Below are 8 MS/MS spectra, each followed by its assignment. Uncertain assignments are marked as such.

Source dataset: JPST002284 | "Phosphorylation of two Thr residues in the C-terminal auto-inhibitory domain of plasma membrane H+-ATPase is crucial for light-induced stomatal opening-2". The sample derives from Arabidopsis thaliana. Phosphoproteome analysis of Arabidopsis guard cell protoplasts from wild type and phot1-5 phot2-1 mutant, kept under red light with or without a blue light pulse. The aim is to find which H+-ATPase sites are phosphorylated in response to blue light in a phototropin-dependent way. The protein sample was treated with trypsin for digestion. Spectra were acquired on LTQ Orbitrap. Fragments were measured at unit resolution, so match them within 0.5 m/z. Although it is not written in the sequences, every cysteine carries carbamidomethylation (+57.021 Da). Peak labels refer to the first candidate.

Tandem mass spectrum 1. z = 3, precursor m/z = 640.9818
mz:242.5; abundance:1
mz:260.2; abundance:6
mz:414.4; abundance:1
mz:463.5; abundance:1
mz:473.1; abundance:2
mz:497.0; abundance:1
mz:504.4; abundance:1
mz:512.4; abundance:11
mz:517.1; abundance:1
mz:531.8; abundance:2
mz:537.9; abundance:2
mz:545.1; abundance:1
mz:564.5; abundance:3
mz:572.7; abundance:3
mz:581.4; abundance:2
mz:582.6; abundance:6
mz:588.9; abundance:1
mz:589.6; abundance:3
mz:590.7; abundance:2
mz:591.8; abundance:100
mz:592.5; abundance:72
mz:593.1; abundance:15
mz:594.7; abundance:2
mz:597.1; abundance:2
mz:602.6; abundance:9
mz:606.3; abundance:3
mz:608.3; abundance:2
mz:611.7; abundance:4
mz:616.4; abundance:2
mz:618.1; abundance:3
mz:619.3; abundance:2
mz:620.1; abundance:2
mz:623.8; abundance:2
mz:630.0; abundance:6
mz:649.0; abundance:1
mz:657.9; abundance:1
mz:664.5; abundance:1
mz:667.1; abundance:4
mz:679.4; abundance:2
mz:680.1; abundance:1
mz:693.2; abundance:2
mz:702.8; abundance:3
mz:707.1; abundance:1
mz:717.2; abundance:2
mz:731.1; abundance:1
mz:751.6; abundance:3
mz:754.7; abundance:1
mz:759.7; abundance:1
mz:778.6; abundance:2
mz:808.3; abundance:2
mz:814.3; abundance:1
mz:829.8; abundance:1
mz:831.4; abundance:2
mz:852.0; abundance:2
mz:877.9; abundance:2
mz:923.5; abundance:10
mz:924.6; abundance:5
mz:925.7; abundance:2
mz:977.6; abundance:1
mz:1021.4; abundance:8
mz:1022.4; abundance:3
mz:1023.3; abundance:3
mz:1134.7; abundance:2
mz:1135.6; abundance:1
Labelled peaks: 572.7 is y10++; 581.4 is b5; 593.1 is y15+++; 602.6 is b11++; 618.1 is b12-H3PO4++; 667.1 is b12++
Candidates:
1) SGRIS[+79.9663]PVVTLNQANDNR (prob. 85%)
Cleavages seen: 5 of 16

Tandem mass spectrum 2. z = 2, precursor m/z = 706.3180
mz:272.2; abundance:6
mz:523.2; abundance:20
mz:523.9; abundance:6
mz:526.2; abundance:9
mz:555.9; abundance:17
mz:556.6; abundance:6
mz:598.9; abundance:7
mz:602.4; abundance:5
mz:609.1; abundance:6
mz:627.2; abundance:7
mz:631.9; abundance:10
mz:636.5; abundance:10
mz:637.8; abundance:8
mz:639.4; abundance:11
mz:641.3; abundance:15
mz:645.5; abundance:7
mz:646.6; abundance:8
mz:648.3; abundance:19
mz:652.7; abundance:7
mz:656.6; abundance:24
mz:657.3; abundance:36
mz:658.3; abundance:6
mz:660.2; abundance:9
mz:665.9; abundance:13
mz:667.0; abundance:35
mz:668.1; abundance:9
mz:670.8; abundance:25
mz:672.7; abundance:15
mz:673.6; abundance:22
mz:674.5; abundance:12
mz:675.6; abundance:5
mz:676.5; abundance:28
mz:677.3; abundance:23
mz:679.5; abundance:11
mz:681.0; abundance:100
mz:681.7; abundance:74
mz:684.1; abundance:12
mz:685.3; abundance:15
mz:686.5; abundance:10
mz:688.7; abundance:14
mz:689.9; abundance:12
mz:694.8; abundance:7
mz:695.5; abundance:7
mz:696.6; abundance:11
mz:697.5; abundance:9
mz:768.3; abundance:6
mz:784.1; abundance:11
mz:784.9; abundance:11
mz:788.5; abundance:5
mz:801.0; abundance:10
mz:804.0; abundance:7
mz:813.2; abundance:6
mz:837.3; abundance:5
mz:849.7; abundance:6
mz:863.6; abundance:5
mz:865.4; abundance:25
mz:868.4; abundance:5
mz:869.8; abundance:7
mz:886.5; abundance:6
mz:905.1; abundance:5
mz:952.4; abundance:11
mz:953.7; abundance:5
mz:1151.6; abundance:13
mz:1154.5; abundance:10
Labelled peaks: 272.2 is y2; 526.2 is y4; 627.2 is b6-NH3; 639.4 is y5; 657.3 is parent-H3PO4++; 768.3 is y6; 865.4 is y7; 868.4 is b8-H2O; 886.5 is b8; 952.4 is y8; 1151.6 is y10
Candidates:
1) IM[+15.9949]AQSPEISS[+79.9663]PR (prob. 75%)
2) IM[+15.9949]AQSPEIS[+79.9663]SPR (prob. 25%)

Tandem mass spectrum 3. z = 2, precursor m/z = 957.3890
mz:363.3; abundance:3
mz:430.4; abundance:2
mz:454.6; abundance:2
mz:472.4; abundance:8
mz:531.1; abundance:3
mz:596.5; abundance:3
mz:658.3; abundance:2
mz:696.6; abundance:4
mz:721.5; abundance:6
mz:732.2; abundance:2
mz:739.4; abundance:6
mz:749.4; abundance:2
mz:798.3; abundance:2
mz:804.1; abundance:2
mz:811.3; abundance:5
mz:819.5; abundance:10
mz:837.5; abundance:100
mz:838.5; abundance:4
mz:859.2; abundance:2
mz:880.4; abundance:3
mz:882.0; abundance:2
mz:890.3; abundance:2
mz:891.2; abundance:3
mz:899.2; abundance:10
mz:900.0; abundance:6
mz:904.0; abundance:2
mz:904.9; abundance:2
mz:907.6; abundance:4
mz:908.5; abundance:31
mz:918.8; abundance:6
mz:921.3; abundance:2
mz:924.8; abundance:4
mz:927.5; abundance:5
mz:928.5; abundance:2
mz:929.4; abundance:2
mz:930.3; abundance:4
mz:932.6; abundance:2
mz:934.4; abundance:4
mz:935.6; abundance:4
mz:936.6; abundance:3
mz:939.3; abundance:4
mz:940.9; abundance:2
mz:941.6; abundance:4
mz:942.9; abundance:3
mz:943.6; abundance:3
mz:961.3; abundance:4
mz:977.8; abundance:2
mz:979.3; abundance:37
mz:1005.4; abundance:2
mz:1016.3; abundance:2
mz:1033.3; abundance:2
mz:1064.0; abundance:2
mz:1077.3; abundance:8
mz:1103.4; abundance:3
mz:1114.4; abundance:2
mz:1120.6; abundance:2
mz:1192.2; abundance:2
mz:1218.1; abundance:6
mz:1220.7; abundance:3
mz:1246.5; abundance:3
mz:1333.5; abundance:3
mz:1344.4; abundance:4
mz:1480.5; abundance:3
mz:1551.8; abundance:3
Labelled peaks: 363.3 is b3; 472.4 is y4; 739.4 is y7-H3PO4; 811.3 is b7; 819.5 is y7-H2O; 837.5 is y7; 880.4 is b8-H3PO4; 908.5 is parent-H3PO4++; 961.3 is b8-NH3; 979.3 is b9-H3PO4; 1005.4 is y9-H3PO4; 1077.3 is b9; 1103.4 is y9; 1120.6 is y10-H3PO4; 1333.5 is y11; 1344.4 is b12-H3PO4; 1480.5 is y12; 1551.8 is y13
Candidates:
1) SQFAFDDS[+79.9663]VPST[+79.9663]PLSR (prob. 60%)
2) SQFAFDDS[+79.9663]VPS[+79.9663]TPLSR (prob. 35%)

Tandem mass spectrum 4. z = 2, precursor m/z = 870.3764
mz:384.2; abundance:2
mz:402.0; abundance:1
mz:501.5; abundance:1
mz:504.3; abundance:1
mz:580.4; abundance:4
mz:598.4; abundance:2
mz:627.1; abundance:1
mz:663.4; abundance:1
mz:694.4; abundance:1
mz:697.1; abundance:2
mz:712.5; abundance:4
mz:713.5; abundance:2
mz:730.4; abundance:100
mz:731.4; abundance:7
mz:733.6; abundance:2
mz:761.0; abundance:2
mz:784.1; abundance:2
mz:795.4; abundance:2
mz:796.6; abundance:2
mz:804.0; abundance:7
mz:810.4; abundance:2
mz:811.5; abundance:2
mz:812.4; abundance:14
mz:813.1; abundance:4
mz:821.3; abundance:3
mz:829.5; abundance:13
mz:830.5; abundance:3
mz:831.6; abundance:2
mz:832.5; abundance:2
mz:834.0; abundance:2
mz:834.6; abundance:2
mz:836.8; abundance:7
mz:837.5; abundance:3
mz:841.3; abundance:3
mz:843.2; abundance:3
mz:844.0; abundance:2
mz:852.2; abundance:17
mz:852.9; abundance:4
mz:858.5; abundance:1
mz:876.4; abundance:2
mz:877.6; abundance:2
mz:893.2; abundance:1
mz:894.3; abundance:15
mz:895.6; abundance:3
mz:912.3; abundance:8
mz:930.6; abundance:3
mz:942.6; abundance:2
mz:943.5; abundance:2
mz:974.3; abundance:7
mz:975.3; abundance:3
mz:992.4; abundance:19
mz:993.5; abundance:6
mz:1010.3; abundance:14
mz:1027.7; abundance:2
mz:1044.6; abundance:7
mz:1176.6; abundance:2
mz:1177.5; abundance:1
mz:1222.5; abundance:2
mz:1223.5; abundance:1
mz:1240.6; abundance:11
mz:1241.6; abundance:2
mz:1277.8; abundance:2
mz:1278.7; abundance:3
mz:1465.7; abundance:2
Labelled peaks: 598.4 is b7-H3PO4; 730.4 is y7; 731.4 is y7 isotope; 812.4 is y8-NH3; 829.5 is y8; 830.5 is y8 isotope; 894.3 is b9-NH3; 912.3 is b10-H3PO4 or y9-H2O; 992.4 is b10-H2O; 1010.3 is b10; 1044.6 is y10; 1240.6 is y12; 1241.6 is y12 isotope
Candidates:
1) SGS[+79.9663]STPVNTVPENDGAK (prob. 35%)
2) SGSS[+79.9663]TPVNTVPENDGAK (prob. 25%)
3) S[+79.9663]GSSTPVNTVPENDGAK (prob. 20%)
4) SGSST[+79.9663]PVNTVPENDGAK (prob. 10%)

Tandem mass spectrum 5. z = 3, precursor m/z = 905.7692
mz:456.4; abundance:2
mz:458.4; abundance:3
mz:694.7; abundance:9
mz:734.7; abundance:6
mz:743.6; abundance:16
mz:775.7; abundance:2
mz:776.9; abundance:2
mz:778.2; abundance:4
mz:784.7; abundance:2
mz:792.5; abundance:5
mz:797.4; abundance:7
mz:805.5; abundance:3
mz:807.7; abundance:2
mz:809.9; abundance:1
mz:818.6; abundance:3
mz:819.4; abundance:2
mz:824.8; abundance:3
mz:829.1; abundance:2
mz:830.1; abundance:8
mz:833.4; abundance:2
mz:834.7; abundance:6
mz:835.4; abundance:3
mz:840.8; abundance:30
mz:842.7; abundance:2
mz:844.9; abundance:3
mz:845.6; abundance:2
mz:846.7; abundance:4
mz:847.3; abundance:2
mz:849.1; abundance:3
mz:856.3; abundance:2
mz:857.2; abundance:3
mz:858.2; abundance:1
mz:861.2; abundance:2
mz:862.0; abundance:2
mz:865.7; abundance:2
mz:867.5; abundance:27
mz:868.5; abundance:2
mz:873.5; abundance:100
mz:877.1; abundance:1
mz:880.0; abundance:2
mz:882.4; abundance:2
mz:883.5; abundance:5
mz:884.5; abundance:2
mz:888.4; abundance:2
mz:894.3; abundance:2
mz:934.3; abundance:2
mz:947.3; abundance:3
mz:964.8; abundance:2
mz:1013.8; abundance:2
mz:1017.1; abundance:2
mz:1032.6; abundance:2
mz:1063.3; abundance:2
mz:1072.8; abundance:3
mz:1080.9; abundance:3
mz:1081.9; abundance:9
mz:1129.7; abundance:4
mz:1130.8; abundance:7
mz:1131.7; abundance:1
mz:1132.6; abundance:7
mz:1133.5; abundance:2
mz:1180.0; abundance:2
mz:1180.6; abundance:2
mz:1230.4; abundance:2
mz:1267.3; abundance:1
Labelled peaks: 456.4 is b4; 458.4 is y4; 694.7 is y12++ or y13-H3PO4++; 743.6 is y13++; 776.9 is b13++; 805.5 is b7; 873.5 is parent-H3PO4+++; 883.5 is y8; 884.5 is y8 isotope; 1080.9 is b19-H3PO4++; 1081.9 is y19-H3PO4++; 1132.6 is b10-H3PO4; 1133.5 is b10-H3PO4 isotope
Candidates:
1) IDKVSFDEES[+79.9663]PPKLS[+79.9663]PEAKPLTK (prob. 98%)
Cleavages seen: 6 of 22

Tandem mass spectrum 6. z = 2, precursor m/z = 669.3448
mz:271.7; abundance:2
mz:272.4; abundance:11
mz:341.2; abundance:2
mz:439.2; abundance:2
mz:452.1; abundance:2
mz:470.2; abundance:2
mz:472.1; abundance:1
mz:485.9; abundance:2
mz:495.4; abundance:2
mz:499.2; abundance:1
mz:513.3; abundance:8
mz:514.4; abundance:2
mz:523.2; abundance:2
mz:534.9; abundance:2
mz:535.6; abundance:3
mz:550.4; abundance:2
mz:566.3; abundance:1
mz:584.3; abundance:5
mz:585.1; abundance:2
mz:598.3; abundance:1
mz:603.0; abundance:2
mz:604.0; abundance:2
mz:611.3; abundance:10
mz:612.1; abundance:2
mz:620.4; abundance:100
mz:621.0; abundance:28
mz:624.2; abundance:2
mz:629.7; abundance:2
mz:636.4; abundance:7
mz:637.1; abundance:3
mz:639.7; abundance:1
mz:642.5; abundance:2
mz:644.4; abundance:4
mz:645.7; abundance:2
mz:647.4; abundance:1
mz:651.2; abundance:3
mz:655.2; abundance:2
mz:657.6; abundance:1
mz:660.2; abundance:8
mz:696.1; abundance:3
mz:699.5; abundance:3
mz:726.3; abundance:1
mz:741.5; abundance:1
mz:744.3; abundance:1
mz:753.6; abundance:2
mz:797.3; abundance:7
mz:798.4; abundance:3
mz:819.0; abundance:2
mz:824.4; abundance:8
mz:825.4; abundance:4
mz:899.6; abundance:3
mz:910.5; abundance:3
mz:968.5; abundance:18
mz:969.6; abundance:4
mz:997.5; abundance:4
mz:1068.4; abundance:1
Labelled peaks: 272.4 is y2; 439.2 is y3; 470.2 is y4-H3PO4; 513.3 is a6; 523.2 is b6-H2O; 598.3 is y5-H3PO4; 620.4 is parent-H3PO4++; 642.5 is b7; 699.5 is y6-H3PO4; 753.6 is b8-NH3; 797.3 is y6; 798.4 is y6 isotope; 910.5 is y7; 968.5 is b10-H3PO4; 969.6 is b10-H3PO4 isotope; 997.5 is y8
Candidates:
1) AVVASITKES[+79.9663]PR (prob. 99%)
Cleavages seen: 6 of 11

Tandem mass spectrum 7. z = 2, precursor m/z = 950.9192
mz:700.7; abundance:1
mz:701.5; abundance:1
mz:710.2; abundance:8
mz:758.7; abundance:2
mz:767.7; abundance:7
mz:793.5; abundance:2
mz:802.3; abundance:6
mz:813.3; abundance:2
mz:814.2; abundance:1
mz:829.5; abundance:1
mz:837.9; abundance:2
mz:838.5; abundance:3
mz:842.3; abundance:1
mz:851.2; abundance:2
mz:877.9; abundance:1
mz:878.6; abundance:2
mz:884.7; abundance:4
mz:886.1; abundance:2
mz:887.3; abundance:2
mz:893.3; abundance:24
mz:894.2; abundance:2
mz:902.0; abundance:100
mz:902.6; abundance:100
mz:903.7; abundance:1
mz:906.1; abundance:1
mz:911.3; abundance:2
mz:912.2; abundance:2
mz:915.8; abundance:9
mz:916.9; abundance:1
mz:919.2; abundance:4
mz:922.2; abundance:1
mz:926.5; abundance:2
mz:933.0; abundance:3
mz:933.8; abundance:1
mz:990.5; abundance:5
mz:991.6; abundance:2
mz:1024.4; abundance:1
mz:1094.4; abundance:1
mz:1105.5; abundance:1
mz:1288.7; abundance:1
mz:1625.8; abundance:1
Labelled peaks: 710.2 is y11++; 813.3 is b8-H3PO4; 814.2 is b8-H3PO4 isotope; 893.3 is b8-H2O; 894.2 is b8-H2O isotope; 902.0 is parent-H3PO4++; 990.5 is y7; 991.6 is y7 isotope
Candidates:
1) SLS[+79.9663]DISLDYHREEEK (prob. 85%)
2) S[+79.9663]LSDISLDYHREEEK (prob. 10%)
3) SLSDIS[+79.9663]LDYHREEEK (prob. 5%)
Cleavages seen: 2 of 14

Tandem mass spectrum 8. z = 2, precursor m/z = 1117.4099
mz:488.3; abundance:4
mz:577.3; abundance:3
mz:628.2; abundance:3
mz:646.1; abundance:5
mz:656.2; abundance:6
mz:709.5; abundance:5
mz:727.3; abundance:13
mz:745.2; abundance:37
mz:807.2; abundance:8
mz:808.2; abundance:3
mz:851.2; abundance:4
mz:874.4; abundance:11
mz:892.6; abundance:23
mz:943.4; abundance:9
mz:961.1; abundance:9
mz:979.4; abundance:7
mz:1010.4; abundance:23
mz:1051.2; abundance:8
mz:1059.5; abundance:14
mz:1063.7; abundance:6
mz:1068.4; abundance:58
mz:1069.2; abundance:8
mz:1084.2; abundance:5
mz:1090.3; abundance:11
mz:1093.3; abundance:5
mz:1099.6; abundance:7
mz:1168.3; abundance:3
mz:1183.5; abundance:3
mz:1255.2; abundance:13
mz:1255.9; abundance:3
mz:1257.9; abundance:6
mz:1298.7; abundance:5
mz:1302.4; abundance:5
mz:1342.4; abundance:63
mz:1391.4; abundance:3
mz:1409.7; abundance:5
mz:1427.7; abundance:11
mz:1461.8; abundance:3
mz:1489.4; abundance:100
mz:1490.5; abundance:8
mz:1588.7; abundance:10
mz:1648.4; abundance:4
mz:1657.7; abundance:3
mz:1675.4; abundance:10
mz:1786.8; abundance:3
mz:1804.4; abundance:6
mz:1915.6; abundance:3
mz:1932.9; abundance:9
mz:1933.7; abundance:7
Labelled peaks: 488.3 is b5; 577.3 is y4; 628.2 is b7-H2O; 646.1 is b7; 727.3 is b8-H2O; 745.2 is b8; 807.2 is y6; 808.2 is y6 isotope; 874.4 is b9-H2O; 892.6 is b9; 979.4 is b10; 1010.4 is y9-H3PO4; 1051.2 is y8; 1068.4 is parent-H3PO4++; 1090.3 is y9-H2O; 1183.5 is b12; 1255.2 is y10; 1298.7 is b13; 1342.4 is y11; 1391.4 is y12-H3PO4; 1409.7 is b14-H2O; 1427.7 is b14; 1489.4 is y12; 1588.7 is y13; 1648.4 is y15-H3PO4; 1657.7 is b16; 1675.4 is y14; 1786.8 is b17-H2O; 1932.9 is y17
Candidates:
1) VMAADASVFSFGDEDDFES[+79.9663]D (prob. 99%)
Cleavages seen: 11 of 19